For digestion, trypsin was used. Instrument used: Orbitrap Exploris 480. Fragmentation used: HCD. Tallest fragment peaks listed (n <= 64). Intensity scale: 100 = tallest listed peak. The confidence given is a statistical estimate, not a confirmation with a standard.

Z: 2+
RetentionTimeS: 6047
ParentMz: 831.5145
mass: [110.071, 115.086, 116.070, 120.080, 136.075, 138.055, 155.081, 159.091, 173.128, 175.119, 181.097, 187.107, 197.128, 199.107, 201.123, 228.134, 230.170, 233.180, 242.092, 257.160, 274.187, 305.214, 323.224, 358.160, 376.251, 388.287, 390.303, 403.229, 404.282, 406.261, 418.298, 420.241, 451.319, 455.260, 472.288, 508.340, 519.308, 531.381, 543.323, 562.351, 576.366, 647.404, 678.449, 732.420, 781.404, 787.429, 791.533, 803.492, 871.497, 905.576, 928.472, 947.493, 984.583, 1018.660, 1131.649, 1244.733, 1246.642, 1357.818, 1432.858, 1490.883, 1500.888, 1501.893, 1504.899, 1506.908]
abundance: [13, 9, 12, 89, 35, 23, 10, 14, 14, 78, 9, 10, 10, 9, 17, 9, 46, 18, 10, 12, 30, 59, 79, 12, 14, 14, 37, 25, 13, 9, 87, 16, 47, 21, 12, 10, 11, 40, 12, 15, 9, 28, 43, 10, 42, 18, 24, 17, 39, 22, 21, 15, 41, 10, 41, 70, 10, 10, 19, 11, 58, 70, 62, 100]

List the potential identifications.
[TMTpro]-ILFIGGITAPTVR (prob. 99%)

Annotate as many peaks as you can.
- 175.119: y(1)
- 274.187: y(2)
- 472.288: y(4)
- 543.323: y(5)
- 871.497: y(9)
- 984.583: y(10)
- 1131.649: y(11)
- 1244.733: y(12)
- 418.298: b(1)
- 531.381: b(2)
- 678.449: b(3)
- 791.533: b(4)
- 905.576: b(6)
- 1018.660: b(7)
- 257.160: y(2)-17
- 455.260: y(4)-17
- 390.303: a(1)
- 228.134: int(IGG)
- 120.080: immonium F
- 305.214: intact tag

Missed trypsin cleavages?
The peptide contains none.